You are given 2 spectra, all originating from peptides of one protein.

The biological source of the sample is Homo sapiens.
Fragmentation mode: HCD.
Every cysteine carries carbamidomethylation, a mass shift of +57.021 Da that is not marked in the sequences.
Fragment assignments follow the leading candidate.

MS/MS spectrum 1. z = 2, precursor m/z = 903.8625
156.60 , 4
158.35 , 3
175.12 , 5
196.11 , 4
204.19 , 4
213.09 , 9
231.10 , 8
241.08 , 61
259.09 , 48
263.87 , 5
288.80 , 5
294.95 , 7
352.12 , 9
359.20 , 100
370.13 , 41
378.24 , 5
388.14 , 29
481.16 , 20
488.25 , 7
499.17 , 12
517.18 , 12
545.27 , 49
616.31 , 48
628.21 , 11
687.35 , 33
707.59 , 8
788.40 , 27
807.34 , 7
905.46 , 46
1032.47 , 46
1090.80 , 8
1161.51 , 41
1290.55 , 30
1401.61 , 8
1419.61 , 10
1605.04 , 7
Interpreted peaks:
| m/z | ion |
|---|---|
| 175.12 | y1 |
| 231.10 | a2 |
| 241.08 | b2-H2O |
| 259.09 | b2 |
| 359.20 | y3 |
| 370.13 | b3-H2O |
| 388.14 | b3 |
| 488.25 | y4 |
| 499.17 | b4-H2O |
| 517.18 | b4 |
| 545.27 | y5 |
| 616.31 | y6 |
| 628.21 | b5-H2O |
| 687.35 | y7 |
| 788.40 | y8 |
| 1032.47 | y10 |
| 1161.51 | y11 |
| 1290.55 | y12 |
| 1419.61 | y13 |
Possible peptides:
1) EEEEEEEDTAAGEPSR (prob. 0.99)

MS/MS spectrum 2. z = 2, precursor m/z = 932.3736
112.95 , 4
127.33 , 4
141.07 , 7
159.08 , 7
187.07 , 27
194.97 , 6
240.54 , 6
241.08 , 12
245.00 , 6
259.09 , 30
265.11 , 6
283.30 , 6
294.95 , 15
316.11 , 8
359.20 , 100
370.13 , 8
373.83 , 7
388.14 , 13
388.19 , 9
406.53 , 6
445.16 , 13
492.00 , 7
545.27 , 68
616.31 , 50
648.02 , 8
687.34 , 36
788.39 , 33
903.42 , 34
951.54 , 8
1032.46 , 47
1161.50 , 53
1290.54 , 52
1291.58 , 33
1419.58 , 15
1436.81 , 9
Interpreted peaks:
| m/z | ion |
|---|---|
| 159.08 | a2 |
| 187.07 | b2 |
| 241.08 | internal EE-H2O |
| 259.09 | internal EE |
| 316.11 | b3 |
| 359.20 | y3 |
| 370.13 | internal EEE-H2O |
| 388.14 | internal EEE |
| 445.16 | b4 |
| 545.27 | y5 |
| 616.31 | y6 |
| 687.34 | y7 |
| 788.39 | y8 |
| 903.42 | y9 |
| 1032.46 | y10 |
| 1161.50 | y11 |
| 1290.54 | y12 |
| 1419.58 | y13 |
Possible peptides:
1) GEEEEEEEDTAAGEPSR (prob. 0.99)

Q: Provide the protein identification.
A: PRKCA-binding protein (PICK1, Q9NRD5).

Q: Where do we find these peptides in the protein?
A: GEEEEEEEDTAAGEPSR (381-397), EEEEEEEDTAAGEPSR (382-397).

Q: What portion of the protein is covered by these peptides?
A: Coverage = 17/415 residues = 4%.